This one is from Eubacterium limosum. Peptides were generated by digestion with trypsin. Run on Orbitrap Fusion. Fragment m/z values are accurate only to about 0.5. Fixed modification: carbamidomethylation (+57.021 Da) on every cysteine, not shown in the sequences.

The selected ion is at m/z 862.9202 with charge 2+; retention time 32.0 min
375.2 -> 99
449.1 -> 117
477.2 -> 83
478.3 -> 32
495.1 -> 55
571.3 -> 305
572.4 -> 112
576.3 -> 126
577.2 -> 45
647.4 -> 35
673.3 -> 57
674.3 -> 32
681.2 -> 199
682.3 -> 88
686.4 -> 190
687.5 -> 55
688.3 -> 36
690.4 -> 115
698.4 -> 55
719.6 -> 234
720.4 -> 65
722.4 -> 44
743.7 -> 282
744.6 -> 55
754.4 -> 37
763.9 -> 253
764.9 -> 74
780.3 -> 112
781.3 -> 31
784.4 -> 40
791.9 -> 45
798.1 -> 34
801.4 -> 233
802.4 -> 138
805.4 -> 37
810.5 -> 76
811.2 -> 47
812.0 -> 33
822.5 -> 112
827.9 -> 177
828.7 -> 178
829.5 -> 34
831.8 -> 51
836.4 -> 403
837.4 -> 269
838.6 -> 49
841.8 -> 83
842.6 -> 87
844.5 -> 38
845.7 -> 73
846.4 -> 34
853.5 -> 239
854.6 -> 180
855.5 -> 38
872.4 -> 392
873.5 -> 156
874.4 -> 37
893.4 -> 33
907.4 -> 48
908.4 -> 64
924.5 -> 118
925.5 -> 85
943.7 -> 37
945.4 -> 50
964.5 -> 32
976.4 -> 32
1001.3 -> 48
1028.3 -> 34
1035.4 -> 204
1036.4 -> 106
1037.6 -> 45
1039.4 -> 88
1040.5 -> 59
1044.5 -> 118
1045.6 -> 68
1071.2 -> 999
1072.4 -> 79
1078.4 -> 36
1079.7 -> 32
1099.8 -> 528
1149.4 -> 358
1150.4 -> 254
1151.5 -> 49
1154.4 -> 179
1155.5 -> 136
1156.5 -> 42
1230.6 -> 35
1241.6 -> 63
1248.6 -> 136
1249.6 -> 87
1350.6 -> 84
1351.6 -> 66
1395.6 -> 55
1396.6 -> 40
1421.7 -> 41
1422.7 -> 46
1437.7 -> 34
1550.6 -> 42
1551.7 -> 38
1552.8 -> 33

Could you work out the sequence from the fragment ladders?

The 2+ precursor at m/z 862.9202 corresponds to a neutral mass of 1723.826 Da.

y ladder, starting at 19.018 for water plus a proton, read from the C-terminus:
y? 375.2: +356.2 = unidentified residues
y? 571.3: +196.1 = a gap (could be P + V, in either order)
y? 686.4: +115.1 = D
y? 801.4: +115.0 = D
y? 872.4: +71.0 = A
y? 1035.4: +163.0 = Y
y? 1149.4: +114.0 = N
y? 1248.6: +99.2 = V
y? 1395.6: +147.0 = F
Final y -> MH+: 329.2 = unidentified residues

The b series goes from the N-terminus, and its starting value is a proton (1.007):
b? 477.2: +476.2 = unidentified residues
b? 576.3: +99.1 = V
b? 690.4: +114.1 = N
b? 853.5: +163.1 = Y
b? 924.5: +71.0 = A
b? 1039.4: +114.9 = D
b? 1154.4: +115.0 = D
b? 1350.6: +196.2 = a gap (could be P + V, in either order)
b? 1421.7: +71.1 = A
b? 1550.6: +128.9 = E
(MH+ - H2O) less the final b ion: 156.2 = R

Together the steps give <gap 329.2>FVNYADD<gap 196.2>AER, with each open stretch written as its mass.

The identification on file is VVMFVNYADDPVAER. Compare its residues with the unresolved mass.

329.2: VVM, 329.177 by calculation
196.2: PV, 196.121 by calculation
Peptide mass: 1723.824 Da (calculated).

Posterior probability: 99%
Peaks accounted for: {"y3": 375.2, "b4": 477.2, "b4 13C": 478.3, "y5": 571.3, "y5 13C": 572.4, "b5": 576.3, "b5 13C": 577.2, "b6-NH3": 673.3, "b6-NH3 13C": 674.3, "y6": 686.4, "y6 13C": 687.5, "b6": 690.4, "y12^2": 698.4, "y13^2": 763.9, "y7-NH3": 784.4, "y7": 801.4, "y7 13C": 802.4, "b7-NH3": 836.4, "b7-NH3 13C": 837.4, "b7": 853.5, "y8": 872.4, "y8 13C": 873.5, "b8-NH3": 907.4, "b8": 924.5, "b8 13C": 925.5, "y9": 1035.4, "y9 13C": 1036.4, "b9": 1039.4, "b9 13C": 1040.5, "y10": 1149.4, "y10 13C": 1150.4, "b10": 1154.4, "b10 13C": 1155.5, "y11-H2O": 1230.6, "y11": 1248.6, "y11 13C": 1249.6, "b12": 1350.6, "b12 13C": 1351.6, "y12": 1395.6, "y12 13C": 1396.6, "b13": 1421.7, "b14": 1550.6, "b14 13C": 1551.7}